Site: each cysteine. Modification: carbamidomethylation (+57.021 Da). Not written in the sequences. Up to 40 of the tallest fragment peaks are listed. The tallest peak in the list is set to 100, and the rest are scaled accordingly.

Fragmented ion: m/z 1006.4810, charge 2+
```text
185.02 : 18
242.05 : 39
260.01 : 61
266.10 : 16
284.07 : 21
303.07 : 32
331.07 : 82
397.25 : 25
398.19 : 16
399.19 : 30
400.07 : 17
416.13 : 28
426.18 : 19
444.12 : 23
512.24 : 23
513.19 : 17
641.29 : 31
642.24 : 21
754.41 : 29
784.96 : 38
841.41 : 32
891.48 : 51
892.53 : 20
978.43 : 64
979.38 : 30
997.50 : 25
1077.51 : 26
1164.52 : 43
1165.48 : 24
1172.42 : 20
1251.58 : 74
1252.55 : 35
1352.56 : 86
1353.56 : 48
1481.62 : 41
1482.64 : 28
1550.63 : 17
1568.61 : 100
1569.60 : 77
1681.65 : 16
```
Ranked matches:
1. GSDALSETSSVSHIEDLEK[Label:13C(6)15N(2)]: 99%
Modifications: a heavy SILAC label on K19
Error: +0.1 ppm
Backbone bonds with an ion: 15 of 18
Species: Homo sapiens
Neutral mass: 2010.947 Da
Stretches of unproven order: G1-D3, E18-K19
Peaks accounted for:
y14+: 1568.61
y12+: 1352.56
b4+: 331.07
y14+ 13C: 1569.60
y11+: 1251.58
y8+: 978.43
b3+: 260.01
y7+: 891.48
y12+ 13C: 1353.56
y10+: 1164.52
y13+: 1481.62
b3-H2O+: 242.05
y14++: 784.96
y11+ 13C: 1252.55
y15++: 841.41
a4+: 303.07
y5+: 641.29
y8+ 13C: 979.38
y6+: 754.41
a5+: 416.13
y9+: 1077.51
parent-H2O++: 997.50
y3+: 397.25
y10+ 13C: 1165.48
b5+: 444.12
y4+: 512.24
y2+: 284.07
y7+ 13C: 892.53
b5-H2O+: 426.18
y14-H2O+: 1550.63
y2-H2O+: 266.10
y15+: 1681.65

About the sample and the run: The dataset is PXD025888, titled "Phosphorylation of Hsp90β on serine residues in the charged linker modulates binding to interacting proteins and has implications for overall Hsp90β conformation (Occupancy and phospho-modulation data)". The sample was sourced from Homo sapiens. Data were collected on Orbitrap Fusion. Fragment masses are of low resolution, good to about 0.5 m/z.